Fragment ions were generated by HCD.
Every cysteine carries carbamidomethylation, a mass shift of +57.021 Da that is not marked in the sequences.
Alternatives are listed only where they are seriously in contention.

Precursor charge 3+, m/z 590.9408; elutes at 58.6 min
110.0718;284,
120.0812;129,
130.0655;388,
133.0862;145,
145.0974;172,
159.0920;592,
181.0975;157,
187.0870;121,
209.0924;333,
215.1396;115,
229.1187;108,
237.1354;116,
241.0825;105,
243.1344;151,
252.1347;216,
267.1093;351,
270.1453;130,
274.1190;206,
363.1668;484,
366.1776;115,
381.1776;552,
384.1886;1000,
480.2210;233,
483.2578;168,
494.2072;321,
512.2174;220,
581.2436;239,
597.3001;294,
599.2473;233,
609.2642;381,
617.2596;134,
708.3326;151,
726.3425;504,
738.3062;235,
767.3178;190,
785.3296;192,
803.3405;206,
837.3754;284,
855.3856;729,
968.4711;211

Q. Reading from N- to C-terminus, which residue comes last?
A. V, valine.

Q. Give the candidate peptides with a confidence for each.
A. EPATMSWLEENVHEV (confident, 99%)

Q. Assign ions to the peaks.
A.
- 110.07: Imm-H
- 159.09: Imm-W
- 209.09: b2-H2O
- 215.14: internal LE-CO
- 229.12: y2-H2O
- 237.14: internal VH
- 243.13: internal LE
- 267.11: internal HE
- 270.15: a3
- 274.12: internal SW
- 366.18: y3-H2O
- 381.18: b4-H2O
- 384.19: y3
- 480.22: internal ENVH
- 483.26: y4
- 512.22: b5-H2O
- 597.30: y5
- 599.25: b6-H2O
- 617.26: b6
- 708.33: y6-H2O
- 726.34: y6
- 785.33: b7-H2O
- 803.34: b7
- 837.38: y7-H2O
- 855.39: y7
- 968.47: y8

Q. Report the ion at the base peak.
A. Assignment for m/z 384.1886: y3, i.e. the last 3 residues (HEV), charge 1+.